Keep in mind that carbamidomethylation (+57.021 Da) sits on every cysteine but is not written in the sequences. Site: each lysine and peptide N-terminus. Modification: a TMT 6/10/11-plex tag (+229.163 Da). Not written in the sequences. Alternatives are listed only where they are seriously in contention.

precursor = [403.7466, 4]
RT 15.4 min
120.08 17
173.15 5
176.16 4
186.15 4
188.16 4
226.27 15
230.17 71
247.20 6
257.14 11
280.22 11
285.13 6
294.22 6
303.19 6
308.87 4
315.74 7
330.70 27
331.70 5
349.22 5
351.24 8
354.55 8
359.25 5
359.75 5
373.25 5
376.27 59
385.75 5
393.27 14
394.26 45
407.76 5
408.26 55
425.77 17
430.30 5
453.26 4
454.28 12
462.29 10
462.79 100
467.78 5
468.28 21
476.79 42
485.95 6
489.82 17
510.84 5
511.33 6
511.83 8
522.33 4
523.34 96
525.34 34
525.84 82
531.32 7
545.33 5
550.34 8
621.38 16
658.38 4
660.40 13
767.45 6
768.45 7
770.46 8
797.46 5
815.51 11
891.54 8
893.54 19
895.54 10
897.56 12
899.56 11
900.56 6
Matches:
#1 KNNHHFK - 99%
Modified residues: only the fixed ones | Source protein: Gamma-glutamyl hydrolase (GGH, Q92820) | Residues: 281-287 | Organism: Homo sapiens | Residues whose order the peaks leave open: none
What each peak is:
376.27,y1
523.34,y2
660.40,y3
330.70,y3++
797.46,y4
257.14,y6++++
294.22,b1++
351.24,b2++
815.51,b3
408.26,b3++
476.79,b4++
468.28,b4-NH3++
120.08,Imm-F
230.17,cleaved tag

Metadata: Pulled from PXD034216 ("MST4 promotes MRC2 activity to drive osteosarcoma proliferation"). Sample origin: Homo sapiens. Recorded for this sample: strain: SaOS-2; material: osteosarcoma cells; tmt mix: MST4 overexpression and empty vector control, three replicates each. The proteins had been digested by trypsin. Which instrument and fragmentation? Orbitrap Fusion and HCD.